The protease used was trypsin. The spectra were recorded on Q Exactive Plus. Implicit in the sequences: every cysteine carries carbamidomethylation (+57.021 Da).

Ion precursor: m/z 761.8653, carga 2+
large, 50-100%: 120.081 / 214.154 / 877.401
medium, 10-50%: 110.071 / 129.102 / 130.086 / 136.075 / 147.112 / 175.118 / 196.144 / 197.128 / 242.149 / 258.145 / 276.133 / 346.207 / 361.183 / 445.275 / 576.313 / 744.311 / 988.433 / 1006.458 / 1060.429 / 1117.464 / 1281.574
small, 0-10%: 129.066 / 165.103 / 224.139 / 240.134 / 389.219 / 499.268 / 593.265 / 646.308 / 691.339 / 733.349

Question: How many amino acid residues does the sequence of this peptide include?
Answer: Residue count: 13.

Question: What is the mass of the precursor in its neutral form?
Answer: Subtract 1.00728 from the m/z and multiply the result by 2: 1521.716 Da.

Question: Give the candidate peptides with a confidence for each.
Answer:
* QIFQEADDMVAQK (99%)

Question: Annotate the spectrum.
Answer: 120.081 F immonium, 214.154 a2, 877.401 y8, 1281.574 y11, 346.207 y3, 1006.458 y9, 242.149 b2, 129.102 y1-18, 147.112 y1, 276.133 int(FQ), 258.145 y2-17, 576.313 y5, 1060.429 b9-18, 130.086 y1-17, 1117.464 y10-17, 988.433 y9-18, 445.275 y4, 224.139 b2-18, 691.339 y6, 646.308 b5, 389.219 b3, 499.268 b4-18

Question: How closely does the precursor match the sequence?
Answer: Against the calculated m/z of 761.8639, the error is +1.8 ppm.

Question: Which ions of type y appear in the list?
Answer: y1, y3, y4, y5, y6, y8, y9 and y11.